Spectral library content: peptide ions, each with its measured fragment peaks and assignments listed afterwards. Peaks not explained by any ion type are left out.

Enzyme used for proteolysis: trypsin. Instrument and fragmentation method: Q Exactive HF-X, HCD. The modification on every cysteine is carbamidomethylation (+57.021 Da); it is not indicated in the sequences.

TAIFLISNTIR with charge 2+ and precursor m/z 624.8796
120.083 : 100 (immonium F)
145.099 : 18 (a2)
173.094 : 36 (b2)
173.130 : 4 (int(IS-CO))
175.121 : 11 (y1)
201.126 : 9 (int(IS))
233.168 : 16 (int(IF-CO))
261.163 : 17 (int(IF))
286.179 : 27 (b3)
374.248 : 4 (int(IFL))
405.256 : 4 (a4)
415.237 : 8 (b4-H2O)
433.252 : 10 (b4)
503.301 : 6 (y4)
546.339 : 5 (b5)
590.334 : 36 (y5)
703.419 : 52 (y6)
816.505 : 42 (y7)
963.575 : 58 (y8)
1076.663 : 10 (y9)
Estimated confidence: 99%

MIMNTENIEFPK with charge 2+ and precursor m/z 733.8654
104.055 : 19 (immonium M)
120.083 : 15 (immonium F)
129.104 : 32 (y1-H2O)
130.088 : 7 (y1-NH3)
147.115 : 18 (y1)
216.101 : 5 (int(NT))
217.140 : 100 (a2)
226.159 : 4 (y2-H2O)
228.137 : 5 (int(NI))
244.169 : 26 (y2)
245.135 : 41 (b2)
246.094 : 8 (int(MN))
391.240 : 13 (y3)
520.286 : 8 (y4)
747.408 : 10 (y6)
876.458 : 8 (y7)
977.502 : 10 (y8)
1074.532 : 5 (y9-NH3)
1091.549 : 18 (y9)
1205.571 : 7 (y10-NH3)
1222.594 : 25 (y10)
Estimated confidence: 99%

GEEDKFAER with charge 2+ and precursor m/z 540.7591
102.056 : 12 (immonium E)
158.094 : 9 (y1-NH3)
159.078 : 58 (a2)
175.121 : 52 (y1)
187.074 : 75 (b2)
304.166 : 12 (y2)
325.689 : 16 (y5++)
375.204 : 40 (y3)
383.200 : 18 (y6++)
431.148 : 9 (b4)
438.720 : 61 (y7-H2O++)
447.726 : 26 (y7++)
503.242 : 17 (y8-H2O++)
512.248 : 11 (y8++)
522.274 : 100 (y4)
650.371 : 44 (y5)
876.439 : 8 (y7-H2O)
894.439 : 39 (y7)
Estimated confidence: 99%